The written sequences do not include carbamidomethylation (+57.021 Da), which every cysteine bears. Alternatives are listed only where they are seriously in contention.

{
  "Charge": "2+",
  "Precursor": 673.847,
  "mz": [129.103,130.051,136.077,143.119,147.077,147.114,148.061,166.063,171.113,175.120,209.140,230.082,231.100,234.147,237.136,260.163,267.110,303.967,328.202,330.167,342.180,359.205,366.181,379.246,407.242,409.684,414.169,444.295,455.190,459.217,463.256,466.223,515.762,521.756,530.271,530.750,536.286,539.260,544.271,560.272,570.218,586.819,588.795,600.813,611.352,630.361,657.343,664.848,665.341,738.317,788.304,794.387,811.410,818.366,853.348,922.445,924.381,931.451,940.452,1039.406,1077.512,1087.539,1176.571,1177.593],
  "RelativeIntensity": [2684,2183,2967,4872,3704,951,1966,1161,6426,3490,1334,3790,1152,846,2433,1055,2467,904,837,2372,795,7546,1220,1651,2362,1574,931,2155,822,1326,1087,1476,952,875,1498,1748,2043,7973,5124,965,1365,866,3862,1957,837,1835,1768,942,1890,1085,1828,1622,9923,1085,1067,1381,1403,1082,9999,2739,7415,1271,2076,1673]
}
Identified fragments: 147.077 y1, 260.163 y2, 811.410 y6, 940.452 y7, 1077.512 y8, 539.260 y8^2+, 1176.571 y9, 588.795 y9^2+, 171.113 b2, 407.242 b4, 536.286 b5, 1087.539 b9, 544.271 b9^2+, 600.813 b10^2+, 130.051 y1-17, 794.387 y6-17, 922.445 y7-18, 530.750 y8-17^2+, 143.119 a2, 379.246 a4, 664.848 p-18^2+, 665.341 p-17^2+, 209.140 internal VH-28, 237.136 internal VH, 267.110 internal HE, 366.181 internal VHE, 560.272 internal HEHR
Putative IDs:
  AVVHEHREELQ: high, 99%
Elemental formula: C57H91N19O19 | Theoretical neutral mass: 1345.6739 Da | Bond coverage: 6 of 10 | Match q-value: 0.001 | Observed mass: 1345.679 Da

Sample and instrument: Source species: Arabidopsis thaliana. Proteolysis was carried out with trypsin. Note that the instrument was Q Exactive.